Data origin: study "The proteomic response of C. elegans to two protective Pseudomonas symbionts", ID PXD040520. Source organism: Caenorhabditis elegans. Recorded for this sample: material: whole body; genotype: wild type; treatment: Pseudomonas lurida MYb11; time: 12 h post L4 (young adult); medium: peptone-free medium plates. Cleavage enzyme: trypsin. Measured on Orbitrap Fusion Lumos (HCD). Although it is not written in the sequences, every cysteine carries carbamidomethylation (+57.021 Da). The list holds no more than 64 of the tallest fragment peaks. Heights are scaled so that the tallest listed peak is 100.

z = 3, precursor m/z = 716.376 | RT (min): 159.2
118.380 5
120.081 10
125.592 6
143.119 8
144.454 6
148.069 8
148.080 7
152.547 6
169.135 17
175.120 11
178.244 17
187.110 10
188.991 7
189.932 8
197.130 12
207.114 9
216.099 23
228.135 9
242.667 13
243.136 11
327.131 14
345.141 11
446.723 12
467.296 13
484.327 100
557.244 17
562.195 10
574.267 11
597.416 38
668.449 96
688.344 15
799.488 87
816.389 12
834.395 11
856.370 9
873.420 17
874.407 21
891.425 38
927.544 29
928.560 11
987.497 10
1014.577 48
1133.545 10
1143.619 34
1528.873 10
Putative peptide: QTQSFLEGIESQMALPVLR (firm, 99%)
PTMs: none | Calculated monoisotopic mass: 2146.1092 Da | Intensity explained: 80% | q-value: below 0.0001 | Protein match: Eukaryotic translation initiation factor 3 subunit L (eif-3.L, Q95QW0) | Location: 413-431 | Observed mass: 2146.106 Da | Order not shown by the fragments: Q1-E7, P16-L18
Explained peaks: 120.081 Imm-F | 169.135 int. PV-28 | 175.120 y1 | 197.130 int. PV | 216.099 int. QS | 242.667 y4^2+ | 243.136 int. LE | 327.131 int. ESQ-18 | 345.141 int. ESQ | 467.296 y4-17 | 484.327 y4 | 574.267 b5-18 | 597.416 y5 | 668.449 y6 | 688.344 b6-17 | 799.488 y7 | 816.389 b7-18 | 834.395 b7 | 873.420 b8-18 | 874.407 b8-17 | 891.425 b8 | 927.544 y8 | 987.497 b9-17 | 1014.577 y9 | 1133.545 b10 | 1143.619 y10